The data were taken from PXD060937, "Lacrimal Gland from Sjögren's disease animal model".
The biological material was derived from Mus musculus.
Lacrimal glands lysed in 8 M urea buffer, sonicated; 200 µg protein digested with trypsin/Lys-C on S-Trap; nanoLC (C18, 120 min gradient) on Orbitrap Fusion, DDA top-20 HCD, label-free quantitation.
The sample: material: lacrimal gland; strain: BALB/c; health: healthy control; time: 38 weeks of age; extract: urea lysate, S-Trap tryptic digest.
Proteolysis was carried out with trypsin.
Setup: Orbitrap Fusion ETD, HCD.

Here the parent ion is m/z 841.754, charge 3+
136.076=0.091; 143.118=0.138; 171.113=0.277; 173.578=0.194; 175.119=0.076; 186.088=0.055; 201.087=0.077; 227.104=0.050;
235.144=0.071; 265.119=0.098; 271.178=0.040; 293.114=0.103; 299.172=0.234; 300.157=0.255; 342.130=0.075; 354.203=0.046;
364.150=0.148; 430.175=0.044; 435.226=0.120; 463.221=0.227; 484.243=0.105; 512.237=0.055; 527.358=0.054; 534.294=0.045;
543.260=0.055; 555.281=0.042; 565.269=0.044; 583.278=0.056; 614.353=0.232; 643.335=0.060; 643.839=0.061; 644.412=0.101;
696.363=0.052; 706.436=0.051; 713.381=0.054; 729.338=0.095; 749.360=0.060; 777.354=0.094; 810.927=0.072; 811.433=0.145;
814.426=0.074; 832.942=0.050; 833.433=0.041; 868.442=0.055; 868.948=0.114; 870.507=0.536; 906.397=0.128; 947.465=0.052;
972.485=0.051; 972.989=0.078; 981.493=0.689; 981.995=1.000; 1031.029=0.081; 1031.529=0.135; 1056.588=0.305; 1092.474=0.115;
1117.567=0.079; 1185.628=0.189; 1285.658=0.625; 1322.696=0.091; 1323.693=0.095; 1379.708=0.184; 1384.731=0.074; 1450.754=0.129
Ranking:
1. VAEYVPEDGLAGHEWPEGSLVLR, 0.99
Modifications: none
Chemical formula: C114H171N29O36
Bond coverage: 14 of 22
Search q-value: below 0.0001
Protein: Exocrine gland secreted peptide 6 (Esp6, A0A3B2WD20)
Position in protein: 128-150
Protein's organism: Mus musculus
Neutral mass: 2522.240 Da
Fragment ions: 981.995 y18++ isotope, 981.493 y18++, 870.507 y8, 1056.588 y9, 171.113 b2, 300.157 b3, 463.221 b4, 1185.628 y10, 1379.708 y12, 364.150 int AEY, 143.118 a2, 1031.529 y19++ isotope, 1450.754 y13, 435.226 a4, 868.948 y16++ isotope, 484.243 int PEGSL, 293.114 int EY, 644.412 y6, 265.119 int EY-CO, 1323.693 y11 isotope, 136.076 Y immonium, 1322.696 y11, 1031.029 y19++, 972.989 y18-NH3++, 201.087 int AE, 175.119 y1, 342.130 int PED, 810.927 y15++, 583.278 int PEDGLA, 868.442 y16++, 512.237 int PEDGL, 972.485 y18-H2O++, 227.104 int PE, 271.178 y2-NH3
Probable second peptide in the scan: QGIVPAGLTENELWR, charge 2, m/z 841.95; its peaks: 186.088 b2, 299.172 b3, 947.465 y7, 1117.567 y9, 1285.658 y11, 1384.731 y12